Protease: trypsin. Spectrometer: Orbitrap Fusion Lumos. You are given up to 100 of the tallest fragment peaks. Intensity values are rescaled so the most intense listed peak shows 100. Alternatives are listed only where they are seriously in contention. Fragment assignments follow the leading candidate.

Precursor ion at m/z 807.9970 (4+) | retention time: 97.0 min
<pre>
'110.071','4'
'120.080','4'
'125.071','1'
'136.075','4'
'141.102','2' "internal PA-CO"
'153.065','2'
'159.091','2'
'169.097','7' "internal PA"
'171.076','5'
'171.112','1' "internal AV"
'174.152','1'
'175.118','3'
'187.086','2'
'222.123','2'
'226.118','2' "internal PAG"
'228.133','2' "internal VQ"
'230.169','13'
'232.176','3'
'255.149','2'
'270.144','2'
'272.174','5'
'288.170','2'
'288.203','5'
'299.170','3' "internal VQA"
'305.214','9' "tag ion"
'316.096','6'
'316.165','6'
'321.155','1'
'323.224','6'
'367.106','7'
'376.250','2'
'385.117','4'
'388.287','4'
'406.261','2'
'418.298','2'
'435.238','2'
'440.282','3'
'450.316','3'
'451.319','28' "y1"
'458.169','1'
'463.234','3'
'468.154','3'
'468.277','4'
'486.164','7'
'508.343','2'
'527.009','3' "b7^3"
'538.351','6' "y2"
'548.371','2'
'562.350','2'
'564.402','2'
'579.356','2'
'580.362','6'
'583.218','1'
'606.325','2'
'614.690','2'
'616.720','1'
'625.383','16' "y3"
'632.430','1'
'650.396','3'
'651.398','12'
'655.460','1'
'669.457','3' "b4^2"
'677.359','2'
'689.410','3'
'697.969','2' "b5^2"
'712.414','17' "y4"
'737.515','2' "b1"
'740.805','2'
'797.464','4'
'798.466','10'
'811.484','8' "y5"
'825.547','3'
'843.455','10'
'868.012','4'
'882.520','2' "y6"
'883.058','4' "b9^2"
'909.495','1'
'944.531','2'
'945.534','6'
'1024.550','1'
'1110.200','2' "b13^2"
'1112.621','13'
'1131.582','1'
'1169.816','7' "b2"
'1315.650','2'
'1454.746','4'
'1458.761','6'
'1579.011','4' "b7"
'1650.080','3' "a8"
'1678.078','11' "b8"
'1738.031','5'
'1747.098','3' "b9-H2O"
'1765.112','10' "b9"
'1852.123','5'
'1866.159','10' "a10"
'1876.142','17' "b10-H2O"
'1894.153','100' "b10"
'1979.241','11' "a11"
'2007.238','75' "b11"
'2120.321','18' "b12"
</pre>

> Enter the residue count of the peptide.
It has 20 residues.

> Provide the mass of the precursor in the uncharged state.
The neutral mass is 3227.959 Da, from (m/z − 1.00728) × 4.

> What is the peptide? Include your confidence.
1. [+304.2071]-K[+304.2071]K[+304.2071]PAGPSVSELIVQAVSSSK[+304.2071] (confident)

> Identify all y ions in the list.
y1, y2, y3, y4, y5 and y6.

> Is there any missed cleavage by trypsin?
n = 1; after K1.